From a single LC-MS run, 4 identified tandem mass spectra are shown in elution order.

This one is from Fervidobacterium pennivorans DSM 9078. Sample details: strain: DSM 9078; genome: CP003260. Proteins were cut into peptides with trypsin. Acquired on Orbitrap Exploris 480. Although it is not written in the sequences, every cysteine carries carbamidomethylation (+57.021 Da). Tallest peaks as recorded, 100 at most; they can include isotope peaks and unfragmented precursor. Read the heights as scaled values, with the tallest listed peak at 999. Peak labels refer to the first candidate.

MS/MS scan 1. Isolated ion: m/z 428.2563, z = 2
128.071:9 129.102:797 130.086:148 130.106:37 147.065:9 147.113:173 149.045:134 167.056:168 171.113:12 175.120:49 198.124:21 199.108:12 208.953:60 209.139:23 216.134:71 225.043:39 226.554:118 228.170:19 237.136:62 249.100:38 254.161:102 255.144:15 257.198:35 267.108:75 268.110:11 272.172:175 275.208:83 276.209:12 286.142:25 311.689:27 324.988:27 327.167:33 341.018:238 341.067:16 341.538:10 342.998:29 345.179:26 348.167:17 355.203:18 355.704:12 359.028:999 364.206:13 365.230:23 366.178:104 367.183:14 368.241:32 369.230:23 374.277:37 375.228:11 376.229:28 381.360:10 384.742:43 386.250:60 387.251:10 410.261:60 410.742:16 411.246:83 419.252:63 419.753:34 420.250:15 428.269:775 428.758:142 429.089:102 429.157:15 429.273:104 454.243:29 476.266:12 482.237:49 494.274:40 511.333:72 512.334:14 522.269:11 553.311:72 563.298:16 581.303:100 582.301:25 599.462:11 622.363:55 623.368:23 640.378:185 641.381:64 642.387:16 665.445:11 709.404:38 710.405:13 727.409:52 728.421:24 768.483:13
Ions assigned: 147.113 -> y1 | 275.208 -> y2 | 374.277 -> y3 | 511.333 -> y4 | 640.378 -> y5 | 768.483 -> y6 | 384.742 -> y6^2 | 216.134 -> b2 | 345.179 -> b3 | 482.237 -> b4 | 581.303 -> b5 | 709.404 -> b6 | 355.203 -> b6^2 | 129.102 -> y1-H2O | 130.086 -> y1-NH3 | 257.198 -> y2-H2O | 622.363 -> y5-H2O | 311.689 -> y5-H2O^2 | 376.229 -> y6-NH3^2 | 198.124 -> b2-H2O | 199.108 -> b2-NH3 | 327.167 -> b3-H2O | 563.298 -> b5-H2O | 454.243 -> a4 | 553.311 -> a5 | 419.252 -> p-H2O^2 | 348.167 -> int EHV-H2O | 365.230 -> int HVK | 366.178 -> int EHV | 494.274 -> int KEHV | 130.106 -> y1-H2O iso1 | 276.209 -> y2 iso1 | 355.704 -> b6^2 iso1 | 367.183 -> int EHV iso1 | 419.753 -> p-H2O^2 iso1 | 512.334 -> y4 iso1 | 582.301 -> b5 iso1 | 623.368 -> y5-H2O iso1 | 641.381 -> y5 iso1 | 642.387 -> y5 iso2 | 710.405 -> b6 iso1
Sequences that fit:
  SKEHVKK 99%
Chemical formula: C37H66N12O11; Theoretical neutral mass: 854.4974 Da; Precursor mass error: +0.8 ppm; Matched intensity: 40%; Residues the ladder does not order: none

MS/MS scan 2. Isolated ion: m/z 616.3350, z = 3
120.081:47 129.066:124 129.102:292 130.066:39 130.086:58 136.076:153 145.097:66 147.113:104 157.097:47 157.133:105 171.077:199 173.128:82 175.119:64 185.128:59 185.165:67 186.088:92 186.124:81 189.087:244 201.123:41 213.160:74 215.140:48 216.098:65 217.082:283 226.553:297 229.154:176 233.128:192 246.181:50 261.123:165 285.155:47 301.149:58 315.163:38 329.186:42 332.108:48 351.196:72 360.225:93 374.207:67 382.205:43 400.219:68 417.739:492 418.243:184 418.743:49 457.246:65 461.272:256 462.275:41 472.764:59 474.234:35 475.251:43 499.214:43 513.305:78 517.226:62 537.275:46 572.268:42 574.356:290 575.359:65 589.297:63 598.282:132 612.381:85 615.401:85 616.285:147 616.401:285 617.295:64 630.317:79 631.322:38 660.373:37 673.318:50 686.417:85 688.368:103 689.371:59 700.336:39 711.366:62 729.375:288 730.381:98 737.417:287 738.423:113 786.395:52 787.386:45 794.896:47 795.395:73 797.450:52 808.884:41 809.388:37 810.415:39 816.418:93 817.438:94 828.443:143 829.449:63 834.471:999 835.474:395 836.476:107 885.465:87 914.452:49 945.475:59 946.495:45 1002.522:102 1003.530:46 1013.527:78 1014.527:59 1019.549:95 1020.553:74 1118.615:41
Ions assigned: 147.113 -> y1 | 246.181 -> y2 | 360.225 -> y3 | 461.272 -> y4 | 574.356 -> y5 | 737.417 -> y6 | 834.471 -> y7 | 417.739 -> y7^2 | 1019.549 -> y9 | 1118.615 -> y10 | 217.082 -> b2 | 332.108 -> b3 | 517.226 -> b5 | 729.375 -> b7 | 828.443 -> b8 | 885.465 -> b9 | 1013.527 -> b10 | 129.102 -> y1-H2O | 130.086 -> y1-NH3 | 229.154 -> y2-NH3 | 817.438 -> y7-NH3 | 472.764 -> y8-H2O^2 | 1002.522 -> y9-NH3 | 499.214 -> b5-H2O | 598.282 -> b6-H2O | 711.366 -> b7-H2O | 189.087 -> a2 | 157.097 -> int VG | 185.165 -> int VL-CO | 186.088 -> int GQ | 186.124 -> int GK | 213.160 -> int VL | 215.140 -> int LT | 216.098 -> int TN | 233.128 -> int PY-CO | 261.123 -> int PY | 285.155 -> int VGQ | 301.149 -> int DGK | 315.163 -> int TNV | 374.207 -> int PYL | 382.205 -> int VGQP | 400.219 -> int DGKV | 475.251 -> int PYLT | 589.297 -> int PYLTN | 688.368 -> int PYLTNV | 136.076 -> imm. Y | 418.243 -> y7^2 iso1 | 418.743 -> y7^2 iso2 | 462.275 -> y4 iso1 | 575.359 -> y5 iso1 | 689.371 -> int PYLTNV iso1 | 730.381 -> b7 iso1 | 738.423 -> y6 iso1 | 829.449 -> b8 iso1 | 835.474 -> y7 iso1 | 836.476 -> y7 iso2 | 1003.530 -> y9-NH3 iso1 | 1014.527 -> b10 iso1 | 1020.553 -> y9 iso1
Sequences that fit:
  TDDGKVLVGQPYLTNVK 99%
Chemical formula: C82H135N21O27; Theoretical neutral mass: 1845.9836 Da; Precursor mass error: -0.2 ppm; Matched intensity: 71%; Residues the ladder does not order: T1-D2, G4-K5, V6-L7

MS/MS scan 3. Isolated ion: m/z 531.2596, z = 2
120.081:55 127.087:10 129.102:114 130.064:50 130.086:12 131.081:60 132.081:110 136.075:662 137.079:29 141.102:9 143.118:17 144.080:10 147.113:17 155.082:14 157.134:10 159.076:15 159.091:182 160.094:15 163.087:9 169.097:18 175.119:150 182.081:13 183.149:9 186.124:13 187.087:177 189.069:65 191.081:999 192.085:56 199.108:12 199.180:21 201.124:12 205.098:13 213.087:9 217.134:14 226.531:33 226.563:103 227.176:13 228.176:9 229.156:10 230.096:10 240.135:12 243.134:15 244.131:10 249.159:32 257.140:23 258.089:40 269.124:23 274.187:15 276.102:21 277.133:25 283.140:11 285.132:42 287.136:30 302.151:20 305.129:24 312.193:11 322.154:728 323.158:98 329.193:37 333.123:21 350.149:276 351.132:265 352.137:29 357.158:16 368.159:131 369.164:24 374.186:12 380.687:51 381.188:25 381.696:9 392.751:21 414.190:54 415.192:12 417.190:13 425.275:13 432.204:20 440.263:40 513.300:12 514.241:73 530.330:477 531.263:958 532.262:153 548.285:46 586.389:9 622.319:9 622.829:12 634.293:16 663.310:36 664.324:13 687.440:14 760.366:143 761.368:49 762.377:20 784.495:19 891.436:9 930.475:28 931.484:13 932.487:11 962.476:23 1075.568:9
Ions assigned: 175.119 -> y1 | 548.285 -> y4 | 663.310 -> y5 | 760.366 -> y6 | 380.687 -> y6^2 | 930.475 -> y8 | 189.069 -> b2 | 302.151 -> b3 | 514.241 -> b5 | 531.263 -> p^2 | 381.188 -> y6^2 iso1 | 761.368 -> y6 iso1 | 762.377 -> y6 iso2 | 931.484 -> y8 iso1 | 932.487 -> y8 iso2
Sequences that fit:
  MGLPDEMIR 90%
Chemical formula: C44H76N12O14S2; Theoretical neutral mass: 1060.5045 Da; Precursor mass error: +0.1 ppm; Matched intensity: 22%; Residues the ladder does not order: E6-I8

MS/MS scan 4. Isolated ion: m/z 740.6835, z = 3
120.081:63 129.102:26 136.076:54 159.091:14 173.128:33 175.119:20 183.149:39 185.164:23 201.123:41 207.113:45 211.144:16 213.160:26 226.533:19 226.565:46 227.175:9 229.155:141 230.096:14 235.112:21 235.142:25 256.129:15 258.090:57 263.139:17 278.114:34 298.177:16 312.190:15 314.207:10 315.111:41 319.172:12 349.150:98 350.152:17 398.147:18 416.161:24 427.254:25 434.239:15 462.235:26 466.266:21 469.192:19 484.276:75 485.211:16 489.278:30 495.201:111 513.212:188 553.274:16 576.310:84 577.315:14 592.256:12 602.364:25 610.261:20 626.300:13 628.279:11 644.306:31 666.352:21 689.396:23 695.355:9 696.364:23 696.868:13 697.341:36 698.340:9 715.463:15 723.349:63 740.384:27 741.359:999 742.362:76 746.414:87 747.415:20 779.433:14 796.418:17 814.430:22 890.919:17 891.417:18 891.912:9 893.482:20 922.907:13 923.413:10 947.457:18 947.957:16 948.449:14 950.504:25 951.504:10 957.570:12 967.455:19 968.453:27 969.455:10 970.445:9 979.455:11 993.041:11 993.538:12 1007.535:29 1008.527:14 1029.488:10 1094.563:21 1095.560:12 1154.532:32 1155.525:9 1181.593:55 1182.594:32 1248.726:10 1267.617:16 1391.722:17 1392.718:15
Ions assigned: 175.119 -> y1 | 553.274 -> y8^2 | 922.907 -> y13^2 | 979.455 -> y14^2 | 263.139 -> b2 | 947.457 -> y14-CH4SO^2 | 970.445 -> y14-H2O^2 | 968.453 -> b7-H2O | 235.142 -> a2 | 136.076 -> imm. Y | 159.091 -> imm. W | 923.413 -> y13^2 iso1 | 947.957 -> y14-CH4SO^2 iso1 | 969.455 -> b7-H2O iso1
Sequences that fit:
  VYLNWM(+15.99)YEIRDWCISR 90%
Chemical formula: C101H146N26O27S2; Theoretical neutral mass: 2219.0292 Da; Precursor mass error: -0.2 ppm; Matched intensity: 7%; Residues the ladder does not order: V1-Y2, N4-E8, I9-S15